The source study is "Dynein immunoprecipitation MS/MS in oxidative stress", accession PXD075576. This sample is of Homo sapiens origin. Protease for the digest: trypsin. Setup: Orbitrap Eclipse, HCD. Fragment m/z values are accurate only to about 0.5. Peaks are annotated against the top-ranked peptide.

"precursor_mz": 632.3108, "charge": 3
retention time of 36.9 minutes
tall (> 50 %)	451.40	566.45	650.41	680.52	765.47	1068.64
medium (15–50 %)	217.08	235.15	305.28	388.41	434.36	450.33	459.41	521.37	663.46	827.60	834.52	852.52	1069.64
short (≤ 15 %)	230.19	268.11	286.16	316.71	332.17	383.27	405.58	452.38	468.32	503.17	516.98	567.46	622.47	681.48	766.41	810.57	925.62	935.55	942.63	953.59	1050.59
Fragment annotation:
mz,ion
451.40,y1 +K(tmtpro)
566.45,y2 +D
680.52,y3 +N
827.60,y4 +F
942.63,y5 +D
434.36,b1 +(tmtpro)-E
521.37,b2 +S
650.41,b3 +E
765.47,b4 +D
383.27,b4++
852.52,b5 +S
953.59,b6 +T
1068.64,b7 +D
663.46,y3-NH3
810.57,y4-NH3
834.52,b5-H2O
935.55,b6-H2O
468.32,b6-H2O++
1050.59,b7-H2O
622.47,a3
452.38,y1 iso1
567.46,y2 iso1
681.48,y3 iso1
766.41,b4 iso1
1069.64,b7 iso1
Shortlist:
  (tmtpro)-ESEDSTDFNDK(tmtpro) (prob. 0.99)
Modifications: a TMTpro tag on the N-terminus and a TMTpro tag on K11
Backbone bonds with an ion: 10 of 10
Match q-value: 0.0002
Species: Homo sapiens
Measured neutral mass: 1893.911 Da
Stretches of unproven order: none